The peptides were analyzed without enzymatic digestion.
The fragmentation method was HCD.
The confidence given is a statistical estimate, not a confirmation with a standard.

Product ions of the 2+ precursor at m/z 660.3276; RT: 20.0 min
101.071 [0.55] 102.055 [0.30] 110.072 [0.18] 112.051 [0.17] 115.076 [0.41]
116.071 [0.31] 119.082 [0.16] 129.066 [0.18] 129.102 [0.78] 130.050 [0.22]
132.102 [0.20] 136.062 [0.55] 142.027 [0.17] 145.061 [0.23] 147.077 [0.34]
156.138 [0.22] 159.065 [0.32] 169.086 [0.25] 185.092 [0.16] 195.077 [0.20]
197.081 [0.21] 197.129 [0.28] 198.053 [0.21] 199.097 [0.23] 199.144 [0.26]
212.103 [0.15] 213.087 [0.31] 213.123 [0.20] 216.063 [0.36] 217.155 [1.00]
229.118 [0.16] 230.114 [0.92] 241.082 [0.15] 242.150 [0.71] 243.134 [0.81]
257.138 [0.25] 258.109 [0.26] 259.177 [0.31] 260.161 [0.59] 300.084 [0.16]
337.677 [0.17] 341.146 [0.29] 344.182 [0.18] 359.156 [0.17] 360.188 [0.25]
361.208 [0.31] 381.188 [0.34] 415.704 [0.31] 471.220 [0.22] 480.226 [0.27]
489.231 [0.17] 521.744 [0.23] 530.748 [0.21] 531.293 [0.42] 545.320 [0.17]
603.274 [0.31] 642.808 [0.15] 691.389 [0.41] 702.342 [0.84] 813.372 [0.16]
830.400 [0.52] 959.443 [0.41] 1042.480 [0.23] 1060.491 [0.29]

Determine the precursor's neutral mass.
1318.641 Da [(m/z − 1.00728) × 2].

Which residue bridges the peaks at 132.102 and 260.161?
The difference is 128.059, which corresponds to glutamine (Q), residue mass 128.059.

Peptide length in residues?
Length: 12 residues.

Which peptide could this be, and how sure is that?
SGSKENVQETQI (confidence 0.99)

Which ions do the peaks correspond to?
y1 +I 132.102, y2 +Q 260.161, y3 +T 361.208, b2 +SG 145.061, b4 +SK 360.188, b5 +E 489.231, b6 +N 603.274, b7 +V 702.342, b8 +Q 830.400, b8(2+) 415.704, b9 +E 959.443, b9(2+) 480.226, b10 +T 1060.491, b10(2+) 530.748, y2-18 242.150, y2-17 243.134, y3-17 344.182, b5-18 471.220, b8-17 813.372, b10-18 1042.480, b10-18(2+) 521.744, internal QET-18 341.146, internal QET 359.156, immonium Q 101.071, immonium E 102.055

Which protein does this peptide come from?
Leucine-rich repeat-containing protein 4B (Lrrc4b, P0C192), residues 698 to 709.

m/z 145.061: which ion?
m/z 145.061, ion b2, the first 2 residues (SG), charge 1+.